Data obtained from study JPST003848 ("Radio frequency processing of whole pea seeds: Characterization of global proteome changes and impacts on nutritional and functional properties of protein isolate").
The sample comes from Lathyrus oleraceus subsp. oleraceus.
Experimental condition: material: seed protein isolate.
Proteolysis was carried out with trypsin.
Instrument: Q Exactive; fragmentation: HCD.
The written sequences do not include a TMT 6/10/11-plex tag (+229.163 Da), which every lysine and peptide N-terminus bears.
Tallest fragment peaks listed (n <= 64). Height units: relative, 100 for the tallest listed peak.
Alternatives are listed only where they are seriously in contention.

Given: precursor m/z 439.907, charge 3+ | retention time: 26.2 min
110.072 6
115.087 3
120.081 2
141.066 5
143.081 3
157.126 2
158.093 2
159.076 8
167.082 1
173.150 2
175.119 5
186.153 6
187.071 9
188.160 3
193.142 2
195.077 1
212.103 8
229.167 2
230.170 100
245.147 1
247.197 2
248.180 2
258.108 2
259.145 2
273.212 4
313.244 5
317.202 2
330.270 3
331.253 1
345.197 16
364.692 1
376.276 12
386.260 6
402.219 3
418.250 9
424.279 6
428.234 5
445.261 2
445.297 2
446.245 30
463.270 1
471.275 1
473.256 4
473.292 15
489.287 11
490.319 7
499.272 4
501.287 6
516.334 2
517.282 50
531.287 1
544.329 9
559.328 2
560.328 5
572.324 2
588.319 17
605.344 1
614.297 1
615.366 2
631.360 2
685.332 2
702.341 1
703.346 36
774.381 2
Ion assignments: y1 (376.276) | y2 (473.292) | y3 (544.329) | y4 (615.366) | b1 (345.197) | b2 (446.245) | b3 (517.282) | b4 (588.319) | b5 (703.346) | b6 (774.381) | b2-H2O (428.234) | b3-H2O (499.272) | b5-H2O (685.332) | a1 (317.202) | a2 (418.250) | a3 (489.287) | a4 (560.328) | internal-AA-CO (115.087) | internal-AA (143.081) | internal-AD-CO (159.076) | internal-AD (187.071) | internal-AAD (258.108) | whole tag (230.170)
First choice: DTAADAAN[Ammonia-loss]K
Reliability: 0.70